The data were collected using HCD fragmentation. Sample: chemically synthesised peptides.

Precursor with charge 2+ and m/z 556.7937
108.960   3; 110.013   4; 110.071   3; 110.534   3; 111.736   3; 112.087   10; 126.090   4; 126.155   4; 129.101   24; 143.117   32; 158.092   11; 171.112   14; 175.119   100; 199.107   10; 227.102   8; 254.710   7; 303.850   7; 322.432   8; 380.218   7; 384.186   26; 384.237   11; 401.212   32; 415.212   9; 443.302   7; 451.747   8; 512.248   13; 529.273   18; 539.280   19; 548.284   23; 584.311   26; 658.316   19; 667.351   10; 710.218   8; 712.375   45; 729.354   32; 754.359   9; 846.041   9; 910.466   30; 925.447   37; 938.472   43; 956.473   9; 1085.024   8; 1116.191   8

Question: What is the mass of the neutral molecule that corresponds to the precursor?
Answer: The value is 1111.573 Da, the product of (m/z − 1.00728) and 2.

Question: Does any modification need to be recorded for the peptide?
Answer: None to report.

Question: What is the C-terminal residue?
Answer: Arginine, R.

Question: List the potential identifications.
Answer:
1. GLGRAEQPER (high)

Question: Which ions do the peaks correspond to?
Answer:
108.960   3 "unassigned"; 110.013   4 "unassigned"; 110.071   3 "unassigned"; 110.534   3 "unassigned"; 111.736   3 "unassigned"; 112.087   10 "immonium R-17"; 126.090   4 "unassigned"; 126.155   4 "unassigned"; 129.101   24 "unassigned"; 143.117   32 "a2"; 158.092   11 "y1-17"; 171.112   14 "b2"; 175.119   100 "y1"; 199.107   10 "int PE-28"; 227.102   8 "int PE"; 254.710   7 "unassigned"; 303.850   7 "unassigned"; 322.432   8 "unassigned"; 380.218   7 "unassigned"; 384.186   26 "y3-17"; 384.237   11 "b4"; 401.212   32 "y3"; 415.212   9 "unassigned"; 443.302   7 "unassigned"; 451.747   8 "unassigned"; 512.248   13 "y4-17"; 529.273   18 "y4"; 539.280   19 "unassigned"; 548.284   23 "precursor-17(2+)"; 584.311   26 "b6"; 658.316   19 "y5"; 667.351   10 "unassigned"; 710.218   8 "unassigned"; 712.375   45 "b7"; 729.354   32 "y6"; 754.359   9 "unassigned"; 846.041   9 "unassigned"; 910.466   30 "unassigned"; 925.447   37 "y8-17"; 938.472   43 "b9"; 956.473   9 "unassigned"; 1085.024   8 "unassigned"; 1116.191   8 "unassigned"

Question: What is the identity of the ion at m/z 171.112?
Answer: Ion b2 is the peak at m/z 171.112: the first 2 residues (GL), charge 1+.

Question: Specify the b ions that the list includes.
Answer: b2, b4, b6, b7 and b9.

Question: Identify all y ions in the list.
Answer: y1, y3, y4, y5 and y6.

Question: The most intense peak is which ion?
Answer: The peak at m/z 175.119 comes from y1, that is, the last residue (R), charge 1+.